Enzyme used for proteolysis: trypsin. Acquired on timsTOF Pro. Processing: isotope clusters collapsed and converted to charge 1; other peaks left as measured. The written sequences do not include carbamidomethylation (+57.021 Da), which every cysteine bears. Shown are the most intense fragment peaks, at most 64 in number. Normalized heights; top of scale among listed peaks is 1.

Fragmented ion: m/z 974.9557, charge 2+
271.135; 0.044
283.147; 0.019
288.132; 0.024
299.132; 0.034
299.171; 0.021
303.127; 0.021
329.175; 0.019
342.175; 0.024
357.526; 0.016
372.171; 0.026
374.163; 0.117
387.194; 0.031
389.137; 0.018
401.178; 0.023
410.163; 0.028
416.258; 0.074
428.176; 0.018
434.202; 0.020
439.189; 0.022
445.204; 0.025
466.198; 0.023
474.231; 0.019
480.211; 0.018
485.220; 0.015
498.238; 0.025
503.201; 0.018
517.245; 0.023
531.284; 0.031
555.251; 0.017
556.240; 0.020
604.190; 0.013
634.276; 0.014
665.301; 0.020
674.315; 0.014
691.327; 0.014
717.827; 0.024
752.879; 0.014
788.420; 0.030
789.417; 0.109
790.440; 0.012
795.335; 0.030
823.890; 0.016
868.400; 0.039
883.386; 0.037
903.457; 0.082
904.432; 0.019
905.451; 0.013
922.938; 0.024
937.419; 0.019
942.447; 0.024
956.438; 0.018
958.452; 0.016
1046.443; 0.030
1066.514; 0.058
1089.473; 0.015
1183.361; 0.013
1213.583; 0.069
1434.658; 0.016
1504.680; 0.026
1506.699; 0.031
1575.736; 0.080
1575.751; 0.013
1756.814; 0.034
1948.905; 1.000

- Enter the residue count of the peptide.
  Peptide length = 17 residues.

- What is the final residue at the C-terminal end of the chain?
  R, that is, arginine.

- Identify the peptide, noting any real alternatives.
  - SSQAAAGYFYDKEDQIR [99%]

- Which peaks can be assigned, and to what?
  QAA internal 271.135; b3 303.127; QAAA internal 342.175; b4 374.163; y3 416.258; b5-NH3 428.176; b5 445.204; b6-H2O 498.238; y4 531.284; b7-H2O 555.251; b7-NH3 556.240; y6 788.420; y14++ 823.890; b9 883.386; y7 903.457; y16-NH3++ 922.938; b10 1046.443; y8 1066.514; y9 1213.583; y12 1504.680; y13 1575.751; b16-H2O 1756.814

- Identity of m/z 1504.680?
  The annotation at m/z 1504.680 is y12, which stands for the last 12 residues (AGYFYDKEDQIR), charge 1+.

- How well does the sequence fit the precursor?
  Calculated m/z: 974.9554; error: +0.3 ppm.

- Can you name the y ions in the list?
  y3, y4, y6, y7, y8, y9, y12, y13 and y14.

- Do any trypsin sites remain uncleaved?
  1 left uncut: after K12.